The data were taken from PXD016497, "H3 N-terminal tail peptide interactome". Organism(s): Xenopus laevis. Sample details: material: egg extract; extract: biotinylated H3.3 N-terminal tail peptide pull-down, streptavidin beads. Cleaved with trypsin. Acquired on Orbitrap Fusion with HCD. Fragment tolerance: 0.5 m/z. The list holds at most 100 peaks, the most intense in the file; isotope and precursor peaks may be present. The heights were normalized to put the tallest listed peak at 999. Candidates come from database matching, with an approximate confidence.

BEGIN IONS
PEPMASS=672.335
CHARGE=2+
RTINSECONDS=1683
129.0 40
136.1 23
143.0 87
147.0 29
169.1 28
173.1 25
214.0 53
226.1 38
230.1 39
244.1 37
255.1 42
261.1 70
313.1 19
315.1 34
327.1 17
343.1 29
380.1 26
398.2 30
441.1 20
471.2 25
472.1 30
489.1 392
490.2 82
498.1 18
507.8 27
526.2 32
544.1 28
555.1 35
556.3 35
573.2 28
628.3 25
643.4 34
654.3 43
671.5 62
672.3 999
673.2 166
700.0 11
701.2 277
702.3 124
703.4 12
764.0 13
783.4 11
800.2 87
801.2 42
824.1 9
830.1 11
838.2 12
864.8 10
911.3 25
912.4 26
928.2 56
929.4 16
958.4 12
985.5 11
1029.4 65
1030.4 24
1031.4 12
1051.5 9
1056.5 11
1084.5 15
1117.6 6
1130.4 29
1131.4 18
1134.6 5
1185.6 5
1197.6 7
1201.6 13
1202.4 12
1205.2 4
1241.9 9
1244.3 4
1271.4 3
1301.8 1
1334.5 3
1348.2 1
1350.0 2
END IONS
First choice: AAATTQVPDPMNK
Posterior probability: 99%
Modifications: none | Calculated monoisotopic mass: 1342.6551 Da | Matched intensity: 47% | Cleavages seen: 9 of 12 | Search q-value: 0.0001
Annotation: y1-H2O+ at 129.0, b2+ at 143.0, y1+ at 147.0, b3+ at 214.0, y2-NH3+ at 244.1, y2+ at 261.1, b4+ at 315.1, b5-H2O+ at 398.2, y4-H2O+ at 471.2, y4-NH3+ at 472.1, y4+ at 489.1, y4+ isotope at 490.2, b6-H2O+ at 526.2, b6+ at 544.1, b7+ at 643.4, y6+ at 701.2, y6+ isotope at 702.3, y7-NH3+ at 783.4, y7+ at 800.2, y7+ isotope at 801.2, y8-NH3+ at 911.3, y8+ at 928.2, y9+ at 1029.4, y9+ isotope at 1030.4, y10+ at 1130.4, y10+ isotope at 1131.4, y11+ at 1201.6